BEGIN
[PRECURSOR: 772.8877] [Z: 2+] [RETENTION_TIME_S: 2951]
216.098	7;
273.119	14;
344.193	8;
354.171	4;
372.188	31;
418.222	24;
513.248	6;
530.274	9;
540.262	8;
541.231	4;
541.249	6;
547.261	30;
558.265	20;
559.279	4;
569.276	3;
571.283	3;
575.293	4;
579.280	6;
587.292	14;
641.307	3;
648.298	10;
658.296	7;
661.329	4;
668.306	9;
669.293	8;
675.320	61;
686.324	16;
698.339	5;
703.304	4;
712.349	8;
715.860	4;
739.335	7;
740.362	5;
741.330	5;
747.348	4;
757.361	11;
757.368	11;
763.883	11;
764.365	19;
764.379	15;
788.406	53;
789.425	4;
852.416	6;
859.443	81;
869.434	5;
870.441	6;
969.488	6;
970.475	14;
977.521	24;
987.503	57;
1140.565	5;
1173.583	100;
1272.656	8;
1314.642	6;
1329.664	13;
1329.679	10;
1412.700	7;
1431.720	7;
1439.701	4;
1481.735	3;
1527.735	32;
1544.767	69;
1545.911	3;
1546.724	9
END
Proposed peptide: NTGVWQALQEGWR - confident
Molecular formula: C69H101N21O20 | Error: +5.0 ppm | Share of listed intensity explained: 77% | Bonds covered: 10 of 12 | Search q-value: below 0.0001 | Order not fixed by the main ion series: G11-R13
Peak identities: b2 216.098, b3 273.119, a4 344.193, b4-H2O 354.171, b4 372.188, y3 418.222, a5 530.274, b5-H2O 540.262, y4 547.261, b5 558.265, y9^2+ 587.292, y5-NH3 658.296, b6-H2O 668.306, b6-NH3 669.293, y5 675.320, b6 686.324, y12^2+ 715.860, b7 757.361, precursor-H2O^2+ 763.883, precursor-NH3^2+ 764.365, precursor-H2O^2+ 13C 764.379, y6 788.406, y7 859.443, b8 870.441, y8-H2O 969.488, y8-NH3 970.475, y8 987.503, y9 1173.583, y10 1272.656, y11 1329.664, y12-H2O 1412.700, precursor 1544.767

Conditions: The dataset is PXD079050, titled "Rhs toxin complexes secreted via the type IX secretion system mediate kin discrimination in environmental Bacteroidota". Sample: Chryseobacterium nematophagum. Experimental condition: material: culture supernatant (secreted proteins); genotype: wild type; time: overnight culture; extract: TCA precipitation. Peptides were generated by digestion with trypsin. Spectra from timsTOF HT.